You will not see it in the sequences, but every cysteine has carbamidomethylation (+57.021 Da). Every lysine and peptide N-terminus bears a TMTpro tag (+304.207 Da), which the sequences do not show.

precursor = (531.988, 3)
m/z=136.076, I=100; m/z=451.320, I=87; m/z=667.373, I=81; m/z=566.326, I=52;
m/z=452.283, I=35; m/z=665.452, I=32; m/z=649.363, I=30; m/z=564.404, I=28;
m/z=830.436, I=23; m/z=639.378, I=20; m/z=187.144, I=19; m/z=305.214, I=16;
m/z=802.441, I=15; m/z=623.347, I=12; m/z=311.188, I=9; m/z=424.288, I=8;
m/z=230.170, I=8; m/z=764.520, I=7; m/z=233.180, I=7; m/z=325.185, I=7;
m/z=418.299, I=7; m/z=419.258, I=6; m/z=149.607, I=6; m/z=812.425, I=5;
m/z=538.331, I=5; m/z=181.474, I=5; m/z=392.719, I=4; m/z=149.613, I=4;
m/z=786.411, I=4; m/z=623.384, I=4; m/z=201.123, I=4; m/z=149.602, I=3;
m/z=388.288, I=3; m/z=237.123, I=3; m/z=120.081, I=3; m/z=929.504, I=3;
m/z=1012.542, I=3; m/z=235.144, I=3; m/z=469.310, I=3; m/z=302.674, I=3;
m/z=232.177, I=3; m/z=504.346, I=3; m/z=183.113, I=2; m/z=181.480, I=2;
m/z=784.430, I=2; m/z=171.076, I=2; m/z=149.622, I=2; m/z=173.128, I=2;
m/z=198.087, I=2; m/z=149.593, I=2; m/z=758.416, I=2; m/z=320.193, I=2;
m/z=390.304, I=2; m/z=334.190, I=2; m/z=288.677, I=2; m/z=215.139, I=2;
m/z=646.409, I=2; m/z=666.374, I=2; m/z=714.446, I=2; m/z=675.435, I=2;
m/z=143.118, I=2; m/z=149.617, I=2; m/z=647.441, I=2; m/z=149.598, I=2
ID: FNTYVTLK - 0.99
Elemental formula: C63[13C]14H122N12[15N]4O19 | Calculated mass: 1592.9423 Da | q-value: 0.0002 | Stretches of unproven order: none
Fragment assignments: 120.081 -> imm F, 136.076 -> imm Y, 173.128 -> internal VT-CO, 183.113 -> internal VT-H2O, 187.144 -> internal TL-CO, 201.123 -> internal VT, 215.139 -> internal TL, 305.214 -> tag ion, 424.288 -> a1, 451.320 -> y1, 452.283 -> b1, 538.331 -> a2, 564.404 -> y2, 566.326 -> b2, 639.378 -> a3, 647.441 -> y3-H2O, 649.363 -> b3-H2O, 665.452 -> y3, 667.373 -> b3, 764.520 -> y4, 802.441 -> a4, 812.425 -> b4-H2O, 830.436 -> b4, 929.504 -> b5, 1012.542 -> b6-H2O

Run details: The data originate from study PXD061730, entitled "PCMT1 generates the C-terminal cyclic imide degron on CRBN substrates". The study's record names Homo sapiens and Mus musculus. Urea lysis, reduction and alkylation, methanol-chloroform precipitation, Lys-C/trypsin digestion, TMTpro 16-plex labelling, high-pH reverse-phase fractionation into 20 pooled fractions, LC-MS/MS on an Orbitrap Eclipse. The sample: run type: fraction series; material: hippocampus; tmt channels: wild type and Crbn knockout mice (4 each); fraction: 10. Enzyme used for proteolysis: trypsin. The mass spectrometer used was Orbitrap Eclipse, with HCD as the fragmentation method.